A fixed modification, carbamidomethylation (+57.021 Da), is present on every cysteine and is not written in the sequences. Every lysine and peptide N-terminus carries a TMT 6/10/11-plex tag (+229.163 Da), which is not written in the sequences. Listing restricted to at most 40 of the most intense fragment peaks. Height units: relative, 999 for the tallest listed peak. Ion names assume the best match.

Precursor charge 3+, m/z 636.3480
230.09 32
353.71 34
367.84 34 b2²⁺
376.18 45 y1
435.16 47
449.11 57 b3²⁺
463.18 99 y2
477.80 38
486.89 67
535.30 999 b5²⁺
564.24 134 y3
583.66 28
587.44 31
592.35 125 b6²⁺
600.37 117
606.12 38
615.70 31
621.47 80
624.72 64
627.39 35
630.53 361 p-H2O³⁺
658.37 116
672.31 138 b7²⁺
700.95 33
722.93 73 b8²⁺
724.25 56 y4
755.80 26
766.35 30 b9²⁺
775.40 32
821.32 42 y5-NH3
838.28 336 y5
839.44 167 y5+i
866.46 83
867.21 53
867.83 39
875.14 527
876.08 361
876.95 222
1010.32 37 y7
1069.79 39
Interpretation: KFYGDNCTSK
ID confidence: secure, 99%
Close rivals: none found
Modified residues: only the fixed ones; Calculated mass: 1906.0227 Da; Cleavages seen: 7 of 9; Protein match: Protein YSC84 (YSC84, P32793); Location: 182-191; Residues the ladder does not order: K1-F2, G4-D5

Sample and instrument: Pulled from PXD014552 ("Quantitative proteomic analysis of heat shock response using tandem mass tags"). Sample source (organism): Saccharomyces cerevisiae. Sample details: run type: fraction series; method: TMT 2-plex, multinotch SPS-MS3, Orbitrap Fusion; fraction: fraction 4. Fragment m/z values are accurate only to about 0.5.